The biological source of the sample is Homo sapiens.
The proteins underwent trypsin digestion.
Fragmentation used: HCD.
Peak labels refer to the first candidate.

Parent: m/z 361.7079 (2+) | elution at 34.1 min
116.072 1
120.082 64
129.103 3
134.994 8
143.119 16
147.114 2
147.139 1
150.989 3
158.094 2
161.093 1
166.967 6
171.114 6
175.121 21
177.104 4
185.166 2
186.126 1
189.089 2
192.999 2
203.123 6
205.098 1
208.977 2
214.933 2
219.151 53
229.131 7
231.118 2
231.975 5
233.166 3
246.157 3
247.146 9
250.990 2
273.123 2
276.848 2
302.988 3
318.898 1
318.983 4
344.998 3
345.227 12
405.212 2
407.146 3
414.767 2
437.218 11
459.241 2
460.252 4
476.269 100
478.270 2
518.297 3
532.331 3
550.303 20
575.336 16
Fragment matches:
mz,ion
175.121,y1 +R
246.157,y2 +A
345.227,y3 +V
476.269,y4 +M
575.336,y5 +V
247.146,b2 +FV
158.094,y1-NH3
219.151,a2
143.119,int(VA-CO)
171.114,int(VA)
203.123,int(VM-CO)
231.118,int(VM)
120.082,immonium F
Assignment: FVMVAR
Confidence: 98%
Modifications: none
Calculated monoisotopic mass: 721.3945 Da
Share of listed intensity explained: 71%
Residues whose order the peaks leave open: none